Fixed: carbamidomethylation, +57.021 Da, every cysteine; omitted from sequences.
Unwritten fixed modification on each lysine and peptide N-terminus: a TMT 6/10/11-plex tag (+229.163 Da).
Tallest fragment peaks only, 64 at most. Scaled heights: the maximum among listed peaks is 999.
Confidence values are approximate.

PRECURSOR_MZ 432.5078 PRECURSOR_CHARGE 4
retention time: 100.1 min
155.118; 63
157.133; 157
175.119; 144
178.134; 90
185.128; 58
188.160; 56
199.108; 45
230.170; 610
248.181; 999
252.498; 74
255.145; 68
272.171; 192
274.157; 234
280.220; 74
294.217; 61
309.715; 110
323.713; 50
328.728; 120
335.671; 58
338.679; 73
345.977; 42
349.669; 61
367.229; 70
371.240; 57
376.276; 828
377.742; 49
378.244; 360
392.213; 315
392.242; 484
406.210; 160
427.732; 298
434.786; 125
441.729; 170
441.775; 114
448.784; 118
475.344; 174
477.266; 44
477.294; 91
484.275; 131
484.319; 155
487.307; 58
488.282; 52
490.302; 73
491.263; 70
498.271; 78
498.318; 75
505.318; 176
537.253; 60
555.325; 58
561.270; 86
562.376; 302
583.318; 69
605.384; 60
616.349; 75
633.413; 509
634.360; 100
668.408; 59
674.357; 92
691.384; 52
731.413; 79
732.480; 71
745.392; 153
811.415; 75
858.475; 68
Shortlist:
1. LAISEDHVASVK (near certain, 99%)
Molecular formula: C71[13C]8H133N17[15N]2O23 | Error: -0.6 ppm | Share of listed intensity explained: 29% | Bonds covered: 6 of 11 | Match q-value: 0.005 | Taxon: Homo sapiens | Neutral mass: 1726.002 Da | Residues whose order the peaks leave open: L1-D6
Peak assignments:
376.276	y(1)
230.170	whole tag
633.413	y(4)
562.376	y(3)
475.344	y(2)
484.275	y(7)-NH3++
498.271	b(7)++
732.480	y(5)
583.318	b(9)++
858.475	b(6)

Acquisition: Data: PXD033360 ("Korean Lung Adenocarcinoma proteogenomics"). Species sampled: Homo sapiens. Digestion protease: trypsin. Mass spectrometer Q Exactive, fragmentation HCD.